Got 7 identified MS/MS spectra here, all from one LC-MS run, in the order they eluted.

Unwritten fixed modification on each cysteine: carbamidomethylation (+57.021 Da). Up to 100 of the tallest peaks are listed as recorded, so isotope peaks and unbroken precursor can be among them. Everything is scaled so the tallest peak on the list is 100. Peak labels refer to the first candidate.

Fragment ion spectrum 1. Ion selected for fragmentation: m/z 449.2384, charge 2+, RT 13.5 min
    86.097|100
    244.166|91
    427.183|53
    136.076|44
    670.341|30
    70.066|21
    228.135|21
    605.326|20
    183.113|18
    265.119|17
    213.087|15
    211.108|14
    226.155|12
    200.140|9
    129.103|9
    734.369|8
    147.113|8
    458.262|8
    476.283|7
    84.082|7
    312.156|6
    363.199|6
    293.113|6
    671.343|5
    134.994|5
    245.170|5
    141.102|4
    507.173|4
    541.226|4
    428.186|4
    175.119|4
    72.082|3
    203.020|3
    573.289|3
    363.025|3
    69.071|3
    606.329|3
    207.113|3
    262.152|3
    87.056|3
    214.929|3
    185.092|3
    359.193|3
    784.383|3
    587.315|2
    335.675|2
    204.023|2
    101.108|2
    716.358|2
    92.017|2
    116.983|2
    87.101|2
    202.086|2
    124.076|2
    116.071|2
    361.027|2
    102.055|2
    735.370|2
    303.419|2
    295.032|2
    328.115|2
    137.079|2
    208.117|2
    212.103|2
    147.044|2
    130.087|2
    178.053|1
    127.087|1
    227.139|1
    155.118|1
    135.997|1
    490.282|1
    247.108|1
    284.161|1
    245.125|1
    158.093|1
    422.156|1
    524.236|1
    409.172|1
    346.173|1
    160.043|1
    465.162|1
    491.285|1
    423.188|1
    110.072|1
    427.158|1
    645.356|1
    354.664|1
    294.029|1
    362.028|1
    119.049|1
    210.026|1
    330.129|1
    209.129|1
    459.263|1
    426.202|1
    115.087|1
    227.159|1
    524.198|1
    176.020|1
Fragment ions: y1 = 147.113; y2 = 244.166; y3 = 359.193; y4 = 458.262; y5 = 573.289; y6 = 670.341; y6++ = 335.675; y7 = 784.383; b2 = 228.135; y1-H2O = 129.103; y1-NH3 = 130.087; y2-H2O = 226.155; y2-NH3 = 227.139; b2-NH3 = 211.108; b4-NH3 = 423.188; a2 = 200.140; int. PD-CO = 185.092; int. NP = 212.103; int. PD = 213.087; int. PDV = 312.156; int. DVD = 330.129; int. NPDV = 426.202; int. PDVD = 427.183; int. PDVDP = 524.236; imm. P = 70.066; imm. V = 72.082; imm. K-NH3 = 84.082; imm. L/I = 86.097; imm. N = 87.056; imm. K = 101.108; imm. L/I M+1 = 87.101; y2-H2O M+1 = 227.159; y2 M+1 = 245.170; int. PDVD M+1 = 428.186; y4 M+1 = 459.263; y6 M+1 = 671.343
Suggested sequence: INPDVDPK, very strong, 99%
Observed mass: 896.462 Da
Stretches of unproven order: none

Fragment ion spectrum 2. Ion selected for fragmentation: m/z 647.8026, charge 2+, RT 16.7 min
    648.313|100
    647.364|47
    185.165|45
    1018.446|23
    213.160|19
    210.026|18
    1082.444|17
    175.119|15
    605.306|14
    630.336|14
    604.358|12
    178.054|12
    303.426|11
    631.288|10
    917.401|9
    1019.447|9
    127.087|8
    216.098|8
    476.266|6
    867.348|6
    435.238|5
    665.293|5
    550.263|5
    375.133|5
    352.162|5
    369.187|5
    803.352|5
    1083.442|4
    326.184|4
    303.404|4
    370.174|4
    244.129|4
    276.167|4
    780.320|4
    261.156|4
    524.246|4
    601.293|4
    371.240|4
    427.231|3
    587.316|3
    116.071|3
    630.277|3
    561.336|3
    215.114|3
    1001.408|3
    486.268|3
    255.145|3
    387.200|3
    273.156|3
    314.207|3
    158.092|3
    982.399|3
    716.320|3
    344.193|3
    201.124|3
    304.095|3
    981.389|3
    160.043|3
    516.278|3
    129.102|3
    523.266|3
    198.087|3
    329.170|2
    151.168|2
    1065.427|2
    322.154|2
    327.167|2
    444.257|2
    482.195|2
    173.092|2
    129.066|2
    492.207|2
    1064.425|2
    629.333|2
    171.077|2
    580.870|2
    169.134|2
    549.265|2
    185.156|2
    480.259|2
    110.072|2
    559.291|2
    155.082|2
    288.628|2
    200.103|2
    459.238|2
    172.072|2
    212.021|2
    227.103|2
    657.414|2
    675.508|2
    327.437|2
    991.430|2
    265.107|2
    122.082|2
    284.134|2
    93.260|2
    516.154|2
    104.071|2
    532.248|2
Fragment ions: y1 = 175.119; y2 = 322.154; y3 = 435.238; y4 = 550.263; y5 = 665.293; y6 = 780.320; y7 = 867.348; y8 = 981.389; y9 = 1082.444; b2 = 213.160; b3 = 314.207; y1-NH3 = 158.092; y3-CH4SO = 371.240; y4-CH4SO = 486.268; y5-CH4SO = 601.293; y6-CH4SO = 716.320; y7-CH4SO = 803.352; y8-CH4SO = 917.401; y8-H2O++ = 482.195; y9-CH4SO = 1018.446; y9-H2O = 1064.425; a2 = 185.165; y8 M+1 = 982.399; y9-CH4SO M+1 = 1019.447; y9-H2O M+1 = 1065.427; y9 M+1 = 1083.442
Suggested sequence: IVTNSDDDLM(+15.99)R, very strong, 99%
Observed mass: 1293.591 Da
Stretches of unproven order: I1-V2

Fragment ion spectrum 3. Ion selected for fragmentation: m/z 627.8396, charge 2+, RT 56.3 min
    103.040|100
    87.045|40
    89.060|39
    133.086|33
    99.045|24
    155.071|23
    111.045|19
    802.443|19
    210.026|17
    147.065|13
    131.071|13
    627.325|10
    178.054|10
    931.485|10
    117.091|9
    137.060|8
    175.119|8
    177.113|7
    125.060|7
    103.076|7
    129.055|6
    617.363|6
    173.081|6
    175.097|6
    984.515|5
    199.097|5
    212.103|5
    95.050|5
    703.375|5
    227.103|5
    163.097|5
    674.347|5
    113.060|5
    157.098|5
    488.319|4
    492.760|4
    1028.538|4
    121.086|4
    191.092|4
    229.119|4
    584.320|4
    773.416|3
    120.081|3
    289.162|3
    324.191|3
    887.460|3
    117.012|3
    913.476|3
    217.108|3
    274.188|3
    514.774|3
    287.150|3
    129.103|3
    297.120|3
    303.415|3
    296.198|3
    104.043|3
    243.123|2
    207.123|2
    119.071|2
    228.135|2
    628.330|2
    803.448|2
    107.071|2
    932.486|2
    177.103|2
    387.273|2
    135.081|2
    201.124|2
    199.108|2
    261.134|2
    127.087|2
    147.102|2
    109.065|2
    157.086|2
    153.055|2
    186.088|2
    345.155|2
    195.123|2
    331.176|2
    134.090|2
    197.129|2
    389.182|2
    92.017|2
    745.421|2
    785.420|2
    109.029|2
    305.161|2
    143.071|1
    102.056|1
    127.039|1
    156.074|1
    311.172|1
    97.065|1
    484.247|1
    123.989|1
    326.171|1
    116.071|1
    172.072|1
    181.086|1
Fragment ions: y1 = 175.119; y2 = 274.188; y3 = 387.273; y4 = 488.319; y5 = 617.363; y6 = 745.421; y7 = 802.443; y8 = 931.485; b3 = 324.191; y7-NH3 = 785.420; y8-H2O = 913.476; a2 = 197.129; a3 = 296.198; imm. E = 102.056; y7 M+1 = 803.448; y8 M+1 = 932.486
Suggested sequence: (-17.03)-QLVEGQETLVR, strong, 90%
Observed mass: 1253.665 Da
Stretches of unproven order: Q1-V3

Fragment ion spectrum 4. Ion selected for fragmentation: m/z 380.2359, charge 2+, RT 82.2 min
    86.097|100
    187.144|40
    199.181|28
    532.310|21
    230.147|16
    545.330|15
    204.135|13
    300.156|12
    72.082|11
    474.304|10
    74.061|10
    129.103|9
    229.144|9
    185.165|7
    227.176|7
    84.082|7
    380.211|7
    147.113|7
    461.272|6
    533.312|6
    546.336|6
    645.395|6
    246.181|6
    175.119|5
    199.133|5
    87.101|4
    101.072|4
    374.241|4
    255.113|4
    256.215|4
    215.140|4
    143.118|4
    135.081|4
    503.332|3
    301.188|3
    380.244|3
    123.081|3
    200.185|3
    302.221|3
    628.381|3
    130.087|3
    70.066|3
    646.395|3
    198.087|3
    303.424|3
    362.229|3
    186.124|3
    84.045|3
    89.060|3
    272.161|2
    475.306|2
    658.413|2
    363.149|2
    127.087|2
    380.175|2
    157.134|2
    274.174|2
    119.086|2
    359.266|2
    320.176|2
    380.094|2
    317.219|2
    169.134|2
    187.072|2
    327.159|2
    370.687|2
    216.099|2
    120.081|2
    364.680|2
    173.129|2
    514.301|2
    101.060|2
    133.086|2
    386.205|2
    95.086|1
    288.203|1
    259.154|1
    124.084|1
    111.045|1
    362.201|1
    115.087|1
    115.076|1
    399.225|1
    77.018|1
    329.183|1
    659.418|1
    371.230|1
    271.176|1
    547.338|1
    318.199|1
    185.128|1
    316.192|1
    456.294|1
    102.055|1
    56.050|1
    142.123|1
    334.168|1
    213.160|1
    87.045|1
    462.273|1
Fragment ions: y1 = 147.113; y2 = 246.181; y3 = 359.266; y5 = 545.330; y6 = 658.413; b2 = 215.140; b3 = 272.161; y1-H2O = 129.103; y1-NH3 = 130.087; a1 = 74.061; a2 = 187.144; parent-H2O++ = 371.230; int. IV-CO = 185.165; int. GE = 187.072; int. IV = 213.160; int. LGE = 300.156; int. GEIV = 399.225; imm. V = 72.082; imm. E-H2O = 84.045; imm. K-NH3 = 84.082; imm. L/I = 86.097; imm. E = 102.055; imm. L/I M+1 = 87.101; y5 M+1 = 546.336; y5 M+2 = 547.338; y6 M+1 = 659.418
Suggested sequence: TLGEIVK, strong, 95%
Observed mass: 758.457 Da
Stretches of unproven order: none

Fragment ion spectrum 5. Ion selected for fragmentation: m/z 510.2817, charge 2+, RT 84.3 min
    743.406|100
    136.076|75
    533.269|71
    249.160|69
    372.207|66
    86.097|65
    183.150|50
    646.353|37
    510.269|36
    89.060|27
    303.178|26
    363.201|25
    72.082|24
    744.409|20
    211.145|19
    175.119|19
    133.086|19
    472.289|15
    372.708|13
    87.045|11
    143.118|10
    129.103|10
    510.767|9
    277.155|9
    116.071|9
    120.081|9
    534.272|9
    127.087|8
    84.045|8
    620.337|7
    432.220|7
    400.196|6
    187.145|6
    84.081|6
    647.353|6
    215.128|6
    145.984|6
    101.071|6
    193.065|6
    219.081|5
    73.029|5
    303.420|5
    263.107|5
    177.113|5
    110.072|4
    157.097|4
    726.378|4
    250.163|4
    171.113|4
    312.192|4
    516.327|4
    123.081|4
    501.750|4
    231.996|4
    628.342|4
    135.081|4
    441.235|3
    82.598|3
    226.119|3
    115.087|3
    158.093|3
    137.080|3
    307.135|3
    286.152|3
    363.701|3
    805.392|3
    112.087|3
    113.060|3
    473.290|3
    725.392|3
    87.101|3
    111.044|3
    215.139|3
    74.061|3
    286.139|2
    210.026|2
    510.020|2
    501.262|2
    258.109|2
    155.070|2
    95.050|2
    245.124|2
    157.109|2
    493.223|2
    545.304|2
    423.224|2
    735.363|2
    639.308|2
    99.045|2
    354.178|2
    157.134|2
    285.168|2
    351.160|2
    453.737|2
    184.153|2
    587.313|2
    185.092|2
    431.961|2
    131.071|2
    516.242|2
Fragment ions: y1 = 175.119; y2 = 303.178; y3 = 432.220; y4 = 533.269; y5 = 646.353; y6 = 743.406; y6++ = 372.207; y7++ = 453.737; b2 = 277.155; y1-H2O = 157.109; y1-NH3 = 158.093; y2-H2O = 285.168; y2-NH3 = 286.152; y4-NH3 = 516.242; y5-H2O = 628.342; y6-H2O = 725.392; y6-NH3 = 726.378; y6-H2O++ = 363.201; a2 = 249.160; int. PL-CO = 183.150; int. LT-CO = 187.145; int. PL = 211.145; int. LT = 215.139; int. EQ = 258.109; int. PLT = 312.192; int. PLTE = 441.235; imm. T = 74.061; imm. E-H2O = 84.045; imm. L/I = 86.097; imm. Q = 101.071; imm. R-NH3 = 112.087; imm. Y = 136.076; imm. L/I M+1 = 87.101; imm. Y M+1 = 137.080; int. PL-CO M+1 = 184.153; a2 M+1 = 250.163; y6-H2O++ M+1 = 363.701; y6++ M+1 = 372.708; y4 M+1 = 534.272; y5 M+1 = 647.353; y6 M+1 = 744.409
Suggested sequence: LYPLTEQR, very strong, 99%
Observed mass: 1018.549 Da
Stretches of unproven order: none

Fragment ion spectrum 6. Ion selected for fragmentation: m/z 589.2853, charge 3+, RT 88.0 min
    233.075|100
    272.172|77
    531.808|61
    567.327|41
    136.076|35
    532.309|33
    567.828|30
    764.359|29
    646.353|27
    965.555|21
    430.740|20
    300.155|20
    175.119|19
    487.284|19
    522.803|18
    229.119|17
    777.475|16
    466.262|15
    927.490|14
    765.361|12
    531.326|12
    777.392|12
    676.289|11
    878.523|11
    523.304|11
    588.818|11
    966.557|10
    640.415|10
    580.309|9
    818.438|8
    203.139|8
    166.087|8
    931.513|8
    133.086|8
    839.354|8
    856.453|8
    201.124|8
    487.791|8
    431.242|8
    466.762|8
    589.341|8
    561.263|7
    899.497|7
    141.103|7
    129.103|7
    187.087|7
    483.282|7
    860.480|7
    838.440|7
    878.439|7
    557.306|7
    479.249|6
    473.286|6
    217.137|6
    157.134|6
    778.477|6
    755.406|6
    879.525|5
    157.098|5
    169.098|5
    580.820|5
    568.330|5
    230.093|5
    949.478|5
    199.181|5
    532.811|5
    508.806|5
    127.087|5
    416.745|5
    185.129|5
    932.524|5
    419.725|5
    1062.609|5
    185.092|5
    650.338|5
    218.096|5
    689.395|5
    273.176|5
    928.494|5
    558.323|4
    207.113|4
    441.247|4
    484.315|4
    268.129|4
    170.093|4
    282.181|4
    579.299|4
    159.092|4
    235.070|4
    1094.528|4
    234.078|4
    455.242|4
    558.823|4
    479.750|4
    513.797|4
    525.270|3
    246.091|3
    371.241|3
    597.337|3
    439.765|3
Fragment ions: y1 = 175.119; y2 = 272.172; y5 = 561.263; y6 = 676.289; y7 = 839.354; b3 = 371.241; b5 = 597.337; b7 = 755.406; b8 = 856.453; b9 = 927.490; b5-NH3 = 580.309; b8-H2O = 838.440; b8-H2O++ = 419.725; b9-H2O++ = 455.242; a9 = 899.497; imm. Y = 136.076; y2 M+1 = 273.176; b9 M+1 = 928.494
Suggested sequence: ITRPETGTAYDSSDPR, very strong, 99%
Observed mass: 1764.834 Da
Stretches of unproven order: I1-R3, P4-E5, T6-G7, S12-D14

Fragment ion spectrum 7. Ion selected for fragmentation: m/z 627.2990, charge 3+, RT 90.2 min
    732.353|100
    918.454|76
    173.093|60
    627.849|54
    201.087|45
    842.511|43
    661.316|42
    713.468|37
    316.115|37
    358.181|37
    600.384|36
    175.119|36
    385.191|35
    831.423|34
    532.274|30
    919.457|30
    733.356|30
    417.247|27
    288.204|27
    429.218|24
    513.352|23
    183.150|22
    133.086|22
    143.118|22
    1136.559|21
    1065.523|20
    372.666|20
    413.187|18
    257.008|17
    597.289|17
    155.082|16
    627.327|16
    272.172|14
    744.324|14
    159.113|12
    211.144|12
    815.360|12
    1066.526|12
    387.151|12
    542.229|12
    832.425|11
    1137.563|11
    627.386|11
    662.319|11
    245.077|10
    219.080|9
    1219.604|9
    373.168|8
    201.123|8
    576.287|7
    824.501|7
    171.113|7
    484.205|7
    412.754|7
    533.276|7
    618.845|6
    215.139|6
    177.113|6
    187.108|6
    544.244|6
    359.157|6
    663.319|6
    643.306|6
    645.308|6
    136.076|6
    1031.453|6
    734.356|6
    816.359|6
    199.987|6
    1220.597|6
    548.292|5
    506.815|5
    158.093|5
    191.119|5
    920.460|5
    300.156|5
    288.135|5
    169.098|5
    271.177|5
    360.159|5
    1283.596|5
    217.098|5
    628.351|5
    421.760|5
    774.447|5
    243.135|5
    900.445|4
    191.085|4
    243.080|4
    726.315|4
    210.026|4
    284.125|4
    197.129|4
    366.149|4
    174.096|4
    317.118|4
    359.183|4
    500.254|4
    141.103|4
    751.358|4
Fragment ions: y1 = 175.119; y2 = 288.204; y3 = 417.247; y4 = 532.274; y5 = 661.316; y6 = 732.353; y7 = 831.423; y8 = 918.454; y9 = 1065.523; y10 = 1136.559; y11 = 1283.596; b2 = 201.087; b3 = 316.115; b4 = 387.151; b5 = 484.205; b6 = 597.289; b7 = 744.324; b8 = 815.360; y1-NH3 = 158.093; y2-NH3 = 271.177; y5-H2O = 643.306; y8-H2O = 900.445; y11-CH4SO = 1219.604; b7-H2O = 726.315; b10-H2O = 1031.453; a2 = 173.093; a4 = 359.157; int. AP-CO = 141.103; int. VA-CO = 143.118; int. SV-CO = 159.113; int. AP = 169.098; int. VA = 171.113; int. PI-CO = 183.150; int. SV = 187.108; int. M(+15.99)A-CO = 191.085; int. PI = 211.144; int. EL-CO = 215.139; int. M(+15.99)A = 219.080; int. EL = 243.135; int. ED = 245.077; int. DAP = 284.125; int. VAE = 300.156; int. PIM(+15.99) = 358.181; int. M(+15.99)AF = 366.149; int. APIM(+15.99) = 429.218; int. PIM(+15.99)AF = 576.287; int. PIM(+15.99)AFS = 663.319; a2 M+1 = 174.096; b3 M+1 = 317.118; int. PIM(+15.99) M+1 = 359.183; y4 M+1 = 533.276; y5 M+1 = 662.319; y6 M+1 = 733.356; y6 M+2 = 734.356; b8 M+1 = 816.359; y7 M+1 = 832.425; y8 M+1 = 919.457; y8 M+2 = 920.460; y9 M+1 = 1066.526; y10 M+1 = 1137.563; y11-CH4SO M+1 = 1220.597
Suggested sequence: AEDAPIM(+15.99)AFSVAEDELR, very strong, 99%
Observed mass: 1878.875 Da
Stretches of unproven order: A1-E2

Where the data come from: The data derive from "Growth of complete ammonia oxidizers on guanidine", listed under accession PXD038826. Sampled organism(s): Candidatus Nitrospira inopinata. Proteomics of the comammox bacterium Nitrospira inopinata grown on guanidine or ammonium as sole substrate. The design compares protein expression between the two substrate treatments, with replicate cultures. Digest: trypsin. Precursors were fragmented using HCD; instrument: Q Exactive HF.